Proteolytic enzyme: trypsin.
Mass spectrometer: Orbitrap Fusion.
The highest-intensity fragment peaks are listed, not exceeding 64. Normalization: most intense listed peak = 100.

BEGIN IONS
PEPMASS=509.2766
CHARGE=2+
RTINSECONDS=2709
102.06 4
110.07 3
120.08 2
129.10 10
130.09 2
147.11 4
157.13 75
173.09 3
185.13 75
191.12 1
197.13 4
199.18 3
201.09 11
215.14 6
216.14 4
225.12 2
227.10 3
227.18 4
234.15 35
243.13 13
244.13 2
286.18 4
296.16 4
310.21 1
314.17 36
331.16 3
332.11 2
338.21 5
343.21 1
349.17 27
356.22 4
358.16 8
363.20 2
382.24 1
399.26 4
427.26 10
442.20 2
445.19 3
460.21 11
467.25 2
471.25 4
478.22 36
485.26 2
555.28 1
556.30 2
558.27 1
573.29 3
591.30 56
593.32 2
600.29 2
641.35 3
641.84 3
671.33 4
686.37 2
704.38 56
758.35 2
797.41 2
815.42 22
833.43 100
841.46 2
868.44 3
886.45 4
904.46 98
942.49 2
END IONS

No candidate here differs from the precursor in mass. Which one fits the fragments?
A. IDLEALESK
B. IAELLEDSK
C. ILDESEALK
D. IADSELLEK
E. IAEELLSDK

It is B, IAELLEDSK.

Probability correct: 99%
Ion assignments:
immonium E: 102.06
y1-H2O: 129.10
y1-NH3: 130.09
y1: 147.11
a2: 157.13
int. AE-CO: 173.09
b2: 185.13
int. LL-CO: 199.18
int. AE: 201.09
int. EL-CO: 215.14
y2-H2O: 216.14
int. EL-H2O: 225.12
int. LL: 227.18
y2: 234.15
int. EL: 243.13
int. EL M+1: 244.13
a3: 286.18
y5^2: 296.16
b3: 314.17
y3-H2O: 331.16
int. EDS: 332.11
int. ELL-H2O: 338.21
y3: 349.17
int. ELL: 356.22
int. LED: 358.16
a4: 399.26
b4: 427.26
int. LEDS: 445.19
y4-H2O: 460.21
int. LLED: 471.25
y4: 478.22
int. ELLE: 485.26
y5-H2O: 573.29
y5: 591.30
y6-H2O: 686.37
y6: 704.38
y7-H2O: 815.42
y7: 833.43
y8-H2O: 886.45
y8: 904.46